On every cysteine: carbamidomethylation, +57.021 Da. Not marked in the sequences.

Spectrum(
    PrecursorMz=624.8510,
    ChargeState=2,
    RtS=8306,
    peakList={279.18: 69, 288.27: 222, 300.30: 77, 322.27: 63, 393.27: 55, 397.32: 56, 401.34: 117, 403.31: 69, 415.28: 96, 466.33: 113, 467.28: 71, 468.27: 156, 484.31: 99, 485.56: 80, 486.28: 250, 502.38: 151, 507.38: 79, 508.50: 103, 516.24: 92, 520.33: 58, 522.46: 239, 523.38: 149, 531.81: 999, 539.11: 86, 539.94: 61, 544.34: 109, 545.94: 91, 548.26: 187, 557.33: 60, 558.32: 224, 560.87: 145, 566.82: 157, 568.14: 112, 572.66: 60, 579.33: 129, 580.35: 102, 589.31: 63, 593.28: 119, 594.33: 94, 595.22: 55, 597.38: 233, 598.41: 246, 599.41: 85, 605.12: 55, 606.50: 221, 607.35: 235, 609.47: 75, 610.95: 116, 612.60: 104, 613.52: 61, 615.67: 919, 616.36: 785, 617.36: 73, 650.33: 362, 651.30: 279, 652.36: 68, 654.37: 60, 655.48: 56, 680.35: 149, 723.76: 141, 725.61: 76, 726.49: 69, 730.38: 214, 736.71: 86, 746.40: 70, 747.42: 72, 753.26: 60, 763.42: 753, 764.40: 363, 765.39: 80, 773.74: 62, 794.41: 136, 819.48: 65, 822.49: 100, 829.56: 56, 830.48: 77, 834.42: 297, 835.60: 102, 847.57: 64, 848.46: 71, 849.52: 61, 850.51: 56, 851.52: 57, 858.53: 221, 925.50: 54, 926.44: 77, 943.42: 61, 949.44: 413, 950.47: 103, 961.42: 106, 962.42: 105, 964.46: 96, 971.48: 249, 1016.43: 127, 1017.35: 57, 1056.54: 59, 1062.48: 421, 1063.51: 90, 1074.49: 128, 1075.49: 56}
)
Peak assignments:
288.27	y2
397.32	b4-H2O
401.34	y3
415.28	b4
468.27	b5-H2O
484.31	y4-H2O
486.28	b5
502.38	y4
531.81	y9++
615.67	precursor-H2O++
616.36	y5
617.36	y5 isotope
746.40	y6-NH3
747.42	b7
763.42	y6
764.40	y6 isotope
834.42	y7
835.60	y7 isotope
848.46	b8
943.42	b9-H2O
949.44	y8
950.47	y8 isotope
961.42	b9
1056.54	b10-H2O
1062.48	y9
1063.51	y9 isotope
1074.49	b10
1075.49	b10 isotope
Putative peptide: SVLDAFNTIIR
Confidence: 99%
Modifications: none | Elemental formula: C56H93N15O17 | Mass error: +0.0 ppm | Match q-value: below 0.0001 | Residues whose order the peaks leave open: S1-V2

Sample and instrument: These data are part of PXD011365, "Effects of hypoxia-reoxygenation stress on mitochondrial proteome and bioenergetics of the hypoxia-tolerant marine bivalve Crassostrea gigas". This sample is of Magallana gigas origin. The peptides come from proteins digested with trypsin. Fragmentation used: CID. Fragments were measured at unit resolution, so match them within 0.5 m/z.